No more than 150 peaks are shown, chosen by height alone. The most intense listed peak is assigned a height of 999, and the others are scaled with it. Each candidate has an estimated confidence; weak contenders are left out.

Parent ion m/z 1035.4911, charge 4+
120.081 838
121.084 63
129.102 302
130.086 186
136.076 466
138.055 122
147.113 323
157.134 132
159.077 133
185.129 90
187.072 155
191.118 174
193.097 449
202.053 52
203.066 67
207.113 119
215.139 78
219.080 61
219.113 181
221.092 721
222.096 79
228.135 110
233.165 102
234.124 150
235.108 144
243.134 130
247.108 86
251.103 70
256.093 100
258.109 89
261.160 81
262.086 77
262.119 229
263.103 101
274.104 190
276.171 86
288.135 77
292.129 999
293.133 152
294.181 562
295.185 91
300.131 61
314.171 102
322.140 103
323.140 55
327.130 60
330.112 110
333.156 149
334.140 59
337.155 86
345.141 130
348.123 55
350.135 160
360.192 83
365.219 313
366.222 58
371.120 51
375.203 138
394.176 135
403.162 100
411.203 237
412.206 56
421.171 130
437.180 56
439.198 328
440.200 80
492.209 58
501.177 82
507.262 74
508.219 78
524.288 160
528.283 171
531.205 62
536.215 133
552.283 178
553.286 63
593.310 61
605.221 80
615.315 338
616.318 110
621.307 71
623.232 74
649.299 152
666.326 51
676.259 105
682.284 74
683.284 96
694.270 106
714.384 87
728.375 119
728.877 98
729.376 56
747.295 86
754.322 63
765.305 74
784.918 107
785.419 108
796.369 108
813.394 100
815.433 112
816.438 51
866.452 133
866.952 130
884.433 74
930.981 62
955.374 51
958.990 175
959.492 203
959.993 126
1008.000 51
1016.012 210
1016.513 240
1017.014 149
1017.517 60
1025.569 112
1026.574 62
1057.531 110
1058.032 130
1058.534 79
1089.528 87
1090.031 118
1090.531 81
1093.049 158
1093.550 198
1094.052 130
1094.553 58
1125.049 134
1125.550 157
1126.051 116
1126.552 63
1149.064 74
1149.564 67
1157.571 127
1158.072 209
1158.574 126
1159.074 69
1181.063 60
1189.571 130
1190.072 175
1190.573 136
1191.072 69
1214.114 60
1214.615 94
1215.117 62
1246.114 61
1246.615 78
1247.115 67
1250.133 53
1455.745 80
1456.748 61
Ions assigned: imm F at 120.081; imm F M+1 at 121.084; y1-H2O at 129.102; y1-NH3 at 130.086; imm Y at 136.076; y1 at 147.113; AI-CO internal at 157.134; AS internal at 159.077; AI internal at 185.129; DA internal at 187.072; AF-CO internal at 191.118; a2 at 193.097; SD internal at 203.066; YA-CO internal at 207.113; IT internal at 215.139; AM[Oxidation] internal at 219.080; AF internal at 219.113; b2 at 221.092; b2 M+1 at 222.096; IN internal at 228.135; FI-CO internal at 233.165; NF-CO internal at 234.124; YA internal at 235.108; IE internal at 243.134; SY internal at 251.103; DAS-H2O internal at 256.093; DAA internal at 258.109; FI internal at 261.160; M[Oxidation]N internal at 262.086; NF internal at 262.119; FD internal at 263.103; DAS internal at 274.104; y2-H2O at 276.171; b3 at 292.129; b3 M+1 at 293.133; y2 at 294.181; y2 M+1 at 295.185; NGQ internal at 300.131; AIE internal at 314.171; SYA internal at 322.140; EAM[Oxidation]-H2O internal at 330.112; NFA internal at 333.156; FDA internal at 334.140; ASDA internal at 345.141; EAM[Oxidation] internal at 348.123; SFD internal at 350.135; y3 at 365.219; y3 M+1 at 366.222; FIN internal at 375.203; a4 at 411.203; a4 M+1 at 412.206; ASFD internal at 421.171; b4 at 439.198; b4 M+1 at 440.200; a5 at 524.288; y4 at 528.283; b5 at 552.283; b5 M+1 at 553.286; y5 at 615.315; y5 M+1 at 616.318; b6-NH3 at 649.299; b6 at 666.326; y6 at 714.384; y12^2 at 728.375; y12^2 M+1 at 728.877; y12^2 M+2 at 729.376; y13^2 at 784.918; y13^2 M+1 at 785.419; b7-NH3 at 796.369; b7 at 813.394; y7 at 815.433; y7 M+1 at 816.438; y14^2 at 866.452; y14^2 M+1 at 866.952; b8 at 884.433; y16^2 at 958.990; y16^2 M+1 at 959.492; y16^2 M+2 at 959.993; y17^2 at 1016.012; y17^2 M+1 at 1016.513; y17^2 M+2 at 1017.014; y17^2 M+3 at 1017.517; y9 at 1025.569; y9 M+1 at 1026.574; y18-CH4SO^2 at 1057.531; y18-CH4SO^2 M+1 at 1058.032; y18-CH4SO^2 M+2 at 1058.534; y18^2 at 1089.528; y18^2 M+1 at 1090.031; y18^2 M+2 at 1090.531; y19-CH4SO^2 at 1093.049; y19-CH4SO^2 M+1 at 1093.550; y19-CH4SO^2 M+2 at 1094.052; y19-CH4SO^2 M+3 at 1094.553; y19^2 at 1125.049; y19^2 M+1 at 1125.550; y19^2 M+2 at 1126.051; y19^2 M+3 at 1126.552; y20-CH4SO^2 at 1157.571; y20-CH4SO^2 M+1 at 1158.072; y20-CH4SO^2 M+2 at 1158.574; y20-CH4SO^2 M+3 at 1159.074; y20-NH3^2 at 1181.063; y20^2 at 1189.571; y20^2 M+1 at 1190.072; y20^2 M+2 at 1190.573; y20^2 M+3 at 1191.072; y21-CH4SO^2 at 1214.114; y21-CH4SO^2 M+1 at 1214.615; y21-CH4SO^2 M+2 at 1215.117; y21^2 at 1246.114; y21^2 M+1 at 1246.615; y21^2 M+2 at 1247.115; y12 at 1455.745; y12 M+1 at 1456.748
Peptide matches:
#1 GYAFINFASFDASDAAIEAM[Oxidation]NGQYLC[Carbamidomethyl]NRPITVSYAFK (99%)
Modifications: oxidation on M20 and carbamidomethylation on C26
Formula: C187H272N46O57S2
Error: +2.7 ppm
Bond coverage: 24 of 36
Protein match: Splicing factor 3B subunit 4 (SF3B4, Q15427)
Residues: 143-179
Protein's organism: Homo sapiens

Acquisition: Taxon: Homo sapiens. These are HCD spectra.